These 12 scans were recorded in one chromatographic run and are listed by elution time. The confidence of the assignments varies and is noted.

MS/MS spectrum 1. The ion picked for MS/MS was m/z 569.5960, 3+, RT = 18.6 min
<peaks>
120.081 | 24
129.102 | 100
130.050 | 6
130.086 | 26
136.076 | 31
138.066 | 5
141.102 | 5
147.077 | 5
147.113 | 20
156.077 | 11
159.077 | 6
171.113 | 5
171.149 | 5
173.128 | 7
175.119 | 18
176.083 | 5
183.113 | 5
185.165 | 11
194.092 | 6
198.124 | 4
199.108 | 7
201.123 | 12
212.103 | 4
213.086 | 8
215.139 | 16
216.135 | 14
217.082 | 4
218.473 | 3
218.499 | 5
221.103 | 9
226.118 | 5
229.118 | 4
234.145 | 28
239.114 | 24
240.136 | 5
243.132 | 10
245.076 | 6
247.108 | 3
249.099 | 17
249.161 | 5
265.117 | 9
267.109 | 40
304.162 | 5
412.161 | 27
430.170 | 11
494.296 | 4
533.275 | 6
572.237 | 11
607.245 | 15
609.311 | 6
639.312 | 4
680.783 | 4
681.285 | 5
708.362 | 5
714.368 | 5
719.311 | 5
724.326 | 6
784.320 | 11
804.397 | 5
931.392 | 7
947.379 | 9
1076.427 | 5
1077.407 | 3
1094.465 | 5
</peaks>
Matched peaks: 147.113 y1, 234.145 y2, 494.296 y4, 533.275 y9^2+, 639.312 y11^2+, 267.109 b2, 430.170 b3, 607.245 b10^2+, 680.783 b11^2+, 129.102 y1-H2O, 130.086 y1-NH3, 216.135 y2-H2O, 249.099 b2-H2O, 412.161 b3-H2O, 239.114 a2, 173.128 internal-LS-CO, 183.113 internal-LS-H2O, 201.123 internal-LS, 213.086 internal-PD, 217.082 internal-ED-CO, 245.076 internal-ED, 120.081 immonium F, 136.076 immonium Y, 681.285 b11^2+ isotope
Likeliest peptide: HEYPDGNREDFLSK
Confidence in the match: confident, 99%
Calculated mass: 1705.7696 Da; Observed mass: 1705.766 Da

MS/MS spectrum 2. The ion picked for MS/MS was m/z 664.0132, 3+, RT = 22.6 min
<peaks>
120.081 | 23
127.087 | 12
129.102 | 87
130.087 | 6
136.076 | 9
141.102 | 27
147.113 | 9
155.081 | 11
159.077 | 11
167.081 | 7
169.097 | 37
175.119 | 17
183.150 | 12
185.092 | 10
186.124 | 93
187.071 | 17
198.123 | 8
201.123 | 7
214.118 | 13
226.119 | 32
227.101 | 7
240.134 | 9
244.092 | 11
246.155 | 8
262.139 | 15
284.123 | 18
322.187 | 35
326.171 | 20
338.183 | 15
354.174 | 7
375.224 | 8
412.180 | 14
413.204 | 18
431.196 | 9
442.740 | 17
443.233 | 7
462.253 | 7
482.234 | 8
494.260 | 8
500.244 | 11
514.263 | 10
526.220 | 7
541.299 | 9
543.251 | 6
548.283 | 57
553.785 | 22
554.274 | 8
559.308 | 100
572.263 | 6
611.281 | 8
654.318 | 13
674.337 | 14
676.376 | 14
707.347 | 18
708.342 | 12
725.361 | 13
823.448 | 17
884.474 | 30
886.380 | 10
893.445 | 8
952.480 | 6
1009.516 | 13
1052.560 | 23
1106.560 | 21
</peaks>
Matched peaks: 147.113 y1, 262.139 y2, 375.224 y3, 462.253 y4, 559.308 y5, 674.337 y6, 884.474 y8, 442.740 y8^2+, 1052.560 y10, 214.118 b2, 1106.560 b11, 553.785 b11^2+, 129.102 y1-H2O, 130.087 y1-NH3, 541.299 y5-H2O, 186.124 a2, 240.134 internal-APA, 326.171 internal-PID, 412.180 internal-PQGE, 413.204 internal-IDPS, 494.260 internal-PAPID, 654.318 internal-PQGENK
Likeliest peptide: NVPQGENKAPAPIDPSIDK
Confidence in the match: confident, 99%
Calculated mass: 1989.0167 Da; Observed mass: 1989.018 Da

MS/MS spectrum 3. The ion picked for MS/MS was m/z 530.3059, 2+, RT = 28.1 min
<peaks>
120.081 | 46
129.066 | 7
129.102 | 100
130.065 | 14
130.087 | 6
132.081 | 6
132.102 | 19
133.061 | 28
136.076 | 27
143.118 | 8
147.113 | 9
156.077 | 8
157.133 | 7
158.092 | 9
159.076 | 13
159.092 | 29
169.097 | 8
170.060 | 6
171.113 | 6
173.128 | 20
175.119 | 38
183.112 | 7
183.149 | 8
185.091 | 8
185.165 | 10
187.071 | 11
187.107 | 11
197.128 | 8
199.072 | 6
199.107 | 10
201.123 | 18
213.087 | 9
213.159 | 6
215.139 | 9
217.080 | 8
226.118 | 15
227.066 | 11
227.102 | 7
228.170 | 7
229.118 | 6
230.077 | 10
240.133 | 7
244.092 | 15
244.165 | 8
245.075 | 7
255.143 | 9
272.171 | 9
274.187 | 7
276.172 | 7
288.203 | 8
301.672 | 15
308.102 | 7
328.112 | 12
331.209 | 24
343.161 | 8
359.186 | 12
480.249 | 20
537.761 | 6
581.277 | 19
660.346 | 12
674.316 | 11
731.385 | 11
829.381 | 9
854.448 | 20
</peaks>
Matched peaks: 132.102 y1, 731.385 y7, 228.170 b2
Likeliest peptide: VKTSVLNDAL
Confidence in the match: doubtful, 35%
Observed mass: 1058.597 Da

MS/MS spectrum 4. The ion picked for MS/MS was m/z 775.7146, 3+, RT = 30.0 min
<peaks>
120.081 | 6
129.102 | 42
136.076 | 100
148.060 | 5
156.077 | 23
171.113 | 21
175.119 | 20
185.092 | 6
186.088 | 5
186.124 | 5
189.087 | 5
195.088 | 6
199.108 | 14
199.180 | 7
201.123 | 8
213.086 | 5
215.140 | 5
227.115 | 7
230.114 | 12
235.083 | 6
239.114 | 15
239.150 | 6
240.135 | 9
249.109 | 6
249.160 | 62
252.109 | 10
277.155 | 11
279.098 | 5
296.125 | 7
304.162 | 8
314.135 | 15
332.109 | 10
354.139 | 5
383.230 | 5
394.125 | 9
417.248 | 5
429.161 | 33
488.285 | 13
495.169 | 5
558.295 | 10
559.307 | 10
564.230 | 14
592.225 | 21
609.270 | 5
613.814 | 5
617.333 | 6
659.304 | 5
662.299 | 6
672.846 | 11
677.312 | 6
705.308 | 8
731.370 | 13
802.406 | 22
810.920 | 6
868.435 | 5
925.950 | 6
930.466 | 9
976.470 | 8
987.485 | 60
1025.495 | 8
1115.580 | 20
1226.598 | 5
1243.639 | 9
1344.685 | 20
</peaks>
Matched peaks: 175.119 y1, 304.162 y2, 417.248 y3, 488.285 y4, 731.370 y6, 802.406 y7, 930.466 y8, 987.485 y9, 1115.580 y10, 558.295 y10^2+, 1243.639 y11, 1344.685 y12, 672.846 y12^2+, 810.920 y14^2+, 868.435 y15^2+, 925.950 y16^2+, 976.470 y17^2+, 277.155 b2, 705.308 b6, 613.814 y11-NH3^2+, 249.160 a2, 677.312 a6, 171.113 internal-PT-CO, 186.088 internal-GQ, 186.124 internal-KG, 199.108 internal-PT, 215.140 internal-IT, 230.114 internal-TQ, 279.098 internal-DY, 296.125 internal-PTD-H2O, 314.135 internal-PTD, 332.109 internal-TDD, 394.125 internal-DDY, 429.161 internal-PTDD, 495.169 internal-TDDY, 592.225 internal-PTDDY, 136.076 immonium Y
Likeliest peptide: LYPTDDYITQKGQANEAIER
Confidence in the match: confident, 99%
Calculated mass: 2324.1285 Da; Observed mass: 2324.122 Da

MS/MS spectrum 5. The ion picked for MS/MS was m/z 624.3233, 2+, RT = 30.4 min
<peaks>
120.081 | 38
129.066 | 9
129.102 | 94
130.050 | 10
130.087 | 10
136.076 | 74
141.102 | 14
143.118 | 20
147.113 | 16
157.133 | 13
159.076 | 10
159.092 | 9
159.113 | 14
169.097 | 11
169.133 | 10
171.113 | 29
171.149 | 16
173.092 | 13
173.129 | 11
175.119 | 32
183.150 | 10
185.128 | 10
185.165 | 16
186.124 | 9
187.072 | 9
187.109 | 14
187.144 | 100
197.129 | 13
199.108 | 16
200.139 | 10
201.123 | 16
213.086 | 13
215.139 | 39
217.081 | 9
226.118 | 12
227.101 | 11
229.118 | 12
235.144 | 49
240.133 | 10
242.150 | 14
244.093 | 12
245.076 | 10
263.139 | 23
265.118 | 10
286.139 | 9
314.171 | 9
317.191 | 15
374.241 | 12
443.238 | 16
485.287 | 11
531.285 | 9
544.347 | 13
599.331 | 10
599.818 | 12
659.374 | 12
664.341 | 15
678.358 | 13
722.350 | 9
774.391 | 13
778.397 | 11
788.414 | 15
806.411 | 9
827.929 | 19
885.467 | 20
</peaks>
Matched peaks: 175.119 y1, 317.191 y3, 531.285 y5, 678.358 y6, 806.411 y7, 171.113 b2, 242.150 b3, 788.414 y7-H2O, 143.118 a2, 120.081 immonium F
Likeliest peptide: LGAAEQFVDAAR
Confidence in the match: fairly confident, 85%
Calculated mass: 1246.6306 Da; Observed mass: 1246.632 Da

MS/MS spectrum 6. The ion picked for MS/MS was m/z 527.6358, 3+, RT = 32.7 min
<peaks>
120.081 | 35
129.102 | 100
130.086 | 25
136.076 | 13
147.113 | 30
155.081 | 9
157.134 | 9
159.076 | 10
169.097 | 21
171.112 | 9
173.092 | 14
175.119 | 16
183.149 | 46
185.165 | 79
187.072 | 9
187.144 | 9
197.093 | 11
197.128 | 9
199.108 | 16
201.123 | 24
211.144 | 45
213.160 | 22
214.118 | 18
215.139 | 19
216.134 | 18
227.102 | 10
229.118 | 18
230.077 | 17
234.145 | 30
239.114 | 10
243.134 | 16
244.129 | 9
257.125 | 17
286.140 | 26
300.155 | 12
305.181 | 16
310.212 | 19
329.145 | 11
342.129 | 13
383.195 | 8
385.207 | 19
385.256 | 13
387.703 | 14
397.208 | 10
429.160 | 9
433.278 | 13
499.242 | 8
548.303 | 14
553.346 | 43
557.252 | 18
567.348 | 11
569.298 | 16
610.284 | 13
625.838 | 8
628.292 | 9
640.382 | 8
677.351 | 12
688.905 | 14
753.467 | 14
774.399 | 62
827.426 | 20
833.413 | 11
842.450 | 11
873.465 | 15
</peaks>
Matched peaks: 147.113 y1, 433.278 y4, 548.303 y5, 677.351 y6, 774.399 y7, 387.703 y7^2+, 873.465 y8, 213.160 b2, 385.207 b4, 129.102 y1-H2O, 130.086 y1-NH3, 201.123 y2-NH3, 185.165 a2, 286.140 internal-IDG, 310.212 internal-PIV, 342.129 internal-PED, 383.195 internal-DGLP, 429.160 internal-PEDS, 628.292 internal-PEDSKA
Likeliest peptide: VIDGLPIVPEDSKAK
Confidence in the match: confident, 99%
Calculated mass: 1579.8821 Da; Observed mass: 1579.886 Da

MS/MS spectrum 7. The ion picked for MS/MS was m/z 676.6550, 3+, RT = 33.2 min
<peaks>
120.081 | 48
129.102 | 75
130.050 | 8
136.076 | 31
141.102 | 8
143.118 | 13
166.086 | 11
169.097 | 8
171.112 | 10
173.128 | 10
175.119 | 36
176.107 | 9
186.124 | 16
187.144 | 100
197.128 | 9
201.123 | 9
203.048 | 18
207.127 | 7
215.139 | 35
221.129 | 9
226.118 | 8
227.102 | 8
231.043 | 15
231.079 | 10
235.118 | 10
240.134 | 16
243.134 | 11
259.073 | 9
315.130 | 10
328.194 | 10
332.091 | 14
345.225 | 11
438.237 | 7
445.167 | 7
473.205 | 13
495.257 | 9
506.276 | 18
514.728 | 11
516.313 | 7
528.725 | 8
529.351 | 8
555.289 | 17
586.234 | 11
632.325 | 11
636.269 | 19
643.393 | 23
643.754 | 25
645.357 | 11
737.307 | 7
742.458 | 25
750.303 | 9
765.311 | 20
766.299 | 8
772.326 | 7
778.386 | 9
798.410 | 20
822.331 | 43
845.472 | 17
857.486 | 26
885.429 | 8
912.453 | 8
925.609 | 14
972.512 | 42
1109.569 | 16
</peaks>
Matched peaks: 175.119 y1, 345.225 y3, 529.351 y5, 643.393 y6, 742.458 y7, 857.486 y8, 972.512 y9, 1109.569 y10, 555.289 y10^2+, 632.325 y12^2+, 778.386 y14^2+, 259.073 b2, 473.205 b4, 636.269 b5, 765.311 b6, 822.331 b7, 528.725 b9^2+, 586.234 b10^2+, 643.754 b11^2+, 750.303 b13^2+, 328.194 y3-NH3, 231.079 a2, 143.118 internal-IG-CO, 171.112 internal-IG, 187.144 internal-TL-CO, 197.128 internal-TL-H2O, 215.139 internal-TL, 235.118 internal-PH, 136.076 immonium Y
Likeliest peptide: M(+15.99)E(-18.01)TLYEGPHDDVNAIGIR
Confidence in the match: fairly confident, 85%
Calculated mass: 2026.9418 Da; Observed mass: 2026.943 Da

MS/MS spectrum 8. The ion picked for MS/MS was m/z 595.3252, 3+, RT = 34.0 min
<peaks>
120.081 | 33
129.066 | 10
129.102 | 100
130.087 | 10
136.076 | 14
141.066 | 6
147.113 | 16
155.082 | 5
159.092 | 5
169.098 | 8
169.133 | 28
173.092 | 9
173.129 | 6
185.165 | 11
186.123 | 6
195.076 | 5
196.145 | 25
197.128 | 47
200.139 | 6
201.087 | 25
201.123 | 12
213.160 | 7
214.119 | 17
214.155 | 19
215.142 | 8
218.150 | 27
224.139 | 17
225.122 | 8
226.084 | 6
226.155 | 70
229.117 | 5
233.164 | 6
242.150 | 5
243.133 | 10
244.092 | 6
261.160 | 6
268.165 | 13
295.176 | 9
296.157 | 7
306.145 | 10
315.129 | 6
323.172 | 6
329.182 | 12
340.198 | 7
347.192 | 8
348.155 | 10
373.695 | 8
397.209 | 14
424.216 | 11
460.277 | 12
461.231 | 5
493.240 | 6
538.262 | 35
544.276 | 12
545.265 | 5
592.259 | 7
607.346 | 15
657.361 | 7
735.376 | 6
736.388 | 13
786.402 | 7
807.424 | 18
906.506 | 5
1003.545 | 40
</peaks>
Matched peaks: 147.113 y1, 218.150 y2, 347.192 y3, 460.277 y4, 607.346 y5, 736.388 y6, 807.424 y7, 1003.545 y9, 242.150 b2, 129.102 y1-H2O, 130.087 y1-NH3, 200.139 y2-H2O, 201.123 y2-NH3, 329.182 y3-H2O, 224.139 b2-H2O, 225.122 b2-NH3, 295.176 b3-H2O, 296.157 b3-NH3, 424.216 b4-H2O, 538.262 b5-H2O, 214.155 a2, 268.165 internal-PVA, 315.129 internal-AEN, 340.198 internal-NPK, 348.155 internal-AEF, 397.209 internal-PVAE, 544.276 internal-PVAEF, 657.361 internal-PVAEFL, 120.081 immonium F
Likeliest peptide: QLAENPKPVAEFLEAK
Confidence in the match: confident, 99%
Calculated mass: 1782.9516 Da; Observed mass: 1782.954 Da

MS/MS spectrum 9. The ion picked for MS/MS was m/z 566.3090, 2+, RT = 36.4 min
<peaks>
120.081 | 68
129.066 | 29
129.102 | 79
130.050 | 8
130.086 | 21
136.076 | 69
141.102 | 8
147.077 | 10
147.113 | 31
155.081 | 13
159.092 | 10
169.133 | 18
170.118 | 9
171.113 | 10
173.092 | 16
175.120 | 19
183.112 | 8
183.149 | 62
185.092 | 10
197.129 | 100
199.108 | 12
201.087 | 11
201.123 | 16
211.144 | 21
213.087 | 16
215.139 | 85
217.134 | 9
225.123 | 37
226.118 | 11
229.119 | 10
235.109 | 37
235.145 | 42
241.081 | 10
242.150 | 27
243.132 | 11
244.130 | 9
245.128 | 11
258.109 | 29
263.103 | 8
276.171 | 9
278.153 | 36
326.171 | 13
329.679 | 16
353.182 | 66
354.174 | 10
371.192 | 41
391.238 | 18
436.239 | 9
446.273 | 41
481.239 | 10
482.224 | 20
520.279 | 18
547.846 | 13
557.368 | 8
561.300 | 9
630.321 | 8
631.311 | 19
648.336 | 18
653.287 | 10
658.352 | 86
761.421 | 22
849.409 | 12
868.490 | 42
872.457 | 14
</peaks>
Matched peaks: 147.113 y1, 278.153 y2, 391.238 y3, 520.279 y4, 648.336 y5, 761.421 y6, 243.132 b2, 371.192 b3, 129.102 y1-H2O, 130.086 y1-NH3, 630.321 y5-H2O, 631.311 y5-NH3, 872.457 y7-NH3, 436.239 y7-H2O^2+, 225.123 b2-H2O, 353.182 b3-H2O, 215.139 a2
Likeliest peptide: EIQLQEIMK
Confidence in the match: confident, 99%
Calculated mass: 1130.6005 Da; Observed mass: 1130.603 Da

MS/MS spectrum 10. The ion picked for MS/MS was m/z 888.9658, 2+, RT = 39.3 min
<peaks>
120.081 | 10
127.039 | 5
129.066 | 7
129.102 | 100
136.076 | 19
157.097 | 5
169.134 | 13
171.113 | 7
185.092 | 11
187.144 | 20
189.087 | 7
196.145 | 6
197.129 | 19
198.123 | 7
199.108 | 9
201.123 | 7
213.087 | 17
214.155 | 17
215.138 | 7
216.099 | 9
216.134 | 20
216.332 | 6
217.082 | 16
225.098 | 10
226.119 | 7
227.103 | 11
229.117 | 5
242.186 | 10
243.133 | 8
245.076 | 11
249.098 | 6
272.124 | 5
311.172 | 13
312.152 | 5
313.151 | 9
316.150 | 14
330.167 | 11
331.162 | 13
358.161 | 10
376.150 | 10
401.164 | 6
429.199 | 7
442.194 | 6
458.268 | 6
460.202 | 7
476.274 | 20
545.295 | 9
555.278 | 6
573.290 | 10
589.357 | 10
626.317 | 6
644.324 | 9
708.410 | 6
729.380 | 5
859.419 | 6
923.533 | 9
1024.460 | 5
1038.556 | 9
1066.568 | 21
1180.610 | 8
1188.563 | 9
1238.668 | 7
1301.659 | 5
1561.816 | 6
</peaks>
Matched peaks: 1561.816 y13, 216.134 b2, 458.268 b4, 573.290 b5, 1301.659 y11-H2O, 198.123 b2-H2O, 199.108 b2-NH3, 555.278 b5-H2O, 1188.563 b11-NH3, 545.295 a5, 120.081 immonium F, 136.076 immonium Y
Likeliest peptide: KSEIDVAADYLFHLR
Confidence in the match: tentative, 45%
Observed mass: 1775.917 Da

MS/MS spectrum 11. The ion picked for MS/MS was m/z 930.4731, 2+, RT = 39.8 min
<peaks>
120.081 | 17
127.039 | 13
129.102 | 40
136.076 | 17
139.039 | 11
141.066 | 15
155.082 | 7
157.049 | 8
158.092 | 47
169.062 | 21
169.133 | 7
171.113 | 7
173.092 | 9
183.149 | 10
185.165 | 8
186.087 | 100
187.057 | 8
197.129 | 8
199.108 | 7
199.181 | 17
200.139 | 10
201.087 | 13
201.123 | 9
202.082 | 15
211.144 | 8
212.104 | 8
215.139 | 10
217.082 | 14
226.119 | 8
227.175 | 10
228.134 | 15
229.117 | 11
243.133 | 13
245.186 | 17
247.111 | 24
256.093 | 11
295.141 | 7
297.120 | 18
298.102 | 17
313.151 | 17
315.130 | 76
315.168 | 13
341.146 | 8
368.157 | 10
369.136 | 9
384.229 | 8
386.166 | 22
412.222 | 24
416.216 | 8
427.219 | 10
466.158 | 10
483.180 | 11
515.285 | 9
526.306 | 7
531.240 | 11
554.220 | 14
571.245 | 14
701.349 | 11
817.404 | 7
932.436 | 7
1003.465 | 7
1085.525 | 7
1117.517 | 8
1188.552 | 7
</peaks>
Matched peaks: 245.186 y2, 186.087 b2, 315.130 b3, 386.166 b4, 571.245 b6, 1085.525 b11, 227.175 y2-H2O, 169.062 b2-NH3, 297.120 b3-H2O, 298.102 b3-NH3, 368.157 b4-H2O, 369.136 b4-NH3, 483.180 b5-NH3, 554.220 b6-NH3, 158.092 a2, 171.113 internal-GL, 173.092 internal-AE-CO, 200.139 internal-NL-CO, 201.087 internal-AE, 201.123 internal-LD-CO, 202.082 internal-SN, 217.082 internal-DT, 228.134 internal-NL, 229.117 internal-LD, 315.168 internal-SNL, 416.216 internal-ADTK
Likeliest peptide: NAEANADTKGLDTSNLII
Confidence in the match: fairly confident, 90%
Calculated mass: 1858.9272 Da; Observed mass: 1858.932 Da

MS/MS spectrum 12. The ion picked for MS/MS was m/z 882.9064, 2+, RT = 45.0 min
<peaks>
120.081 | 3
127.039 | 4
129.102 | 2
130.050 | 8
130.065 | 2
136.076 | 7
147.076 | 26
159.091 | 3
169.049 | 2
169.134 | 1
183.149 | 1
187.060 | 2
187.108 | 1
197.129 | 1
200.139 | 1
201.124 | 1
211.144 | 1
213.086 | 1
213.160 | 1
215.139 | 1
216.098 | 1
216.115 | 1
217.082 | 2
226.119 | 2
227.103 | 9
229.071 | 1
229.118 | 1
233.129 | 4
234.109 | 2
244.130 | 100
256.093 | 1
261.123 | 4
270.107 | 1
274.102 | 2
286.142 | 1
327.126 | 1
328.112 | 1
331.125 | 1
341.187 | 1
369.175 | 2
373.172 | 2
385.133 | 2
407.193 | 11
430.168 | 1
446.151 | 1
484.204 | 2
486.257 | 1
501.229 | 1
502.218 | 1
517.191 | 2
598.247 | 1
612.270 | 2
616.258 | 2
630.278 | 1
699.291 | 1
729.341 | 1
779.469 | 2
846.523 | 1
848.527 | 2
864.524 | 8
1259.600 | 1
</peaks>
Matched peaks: 147.076 y1, 244.130 y2, 407.193 y3, 430.168 b4, 130.050 y1-NH3, 226.119 y2-H2O, 227.103 y2-NH3, 216.115 a2, 201.124 internal-SI, 213.160 internal-VI, 216.098 internal-QS, 229.118 internal-ID, 233.129 internal-YP-CO, 256.093 internal-EGS-H2O, 261.123 internal-YP, 274.102 internal-EGS, 286.142 internal-DAV, 331.125 internal-DQS, 373.172 internal-GSID, 446.151 internal-DQSD, 136.076 immonium Y, 159.091 immonium W
Likeliest peptide: GWEGSIDQSDAVIYPQ
Confidence in the match: fairly confident, 85%
Calculated mass: 1763.8002 Da; Observed mass: 1763.798 Da

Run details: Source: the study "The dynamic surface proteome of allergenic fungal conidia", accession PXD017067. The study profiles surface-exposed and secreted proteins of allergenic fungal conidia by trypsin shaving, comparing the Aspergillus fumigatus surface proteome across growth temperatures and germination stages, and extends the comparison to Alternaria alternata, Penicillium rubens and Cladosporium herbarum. Sample conditions: organism: Alternaria alternata; material: resting conidia. Digestion enzyme: trypsin. The mass spectrometer was Q Exactive.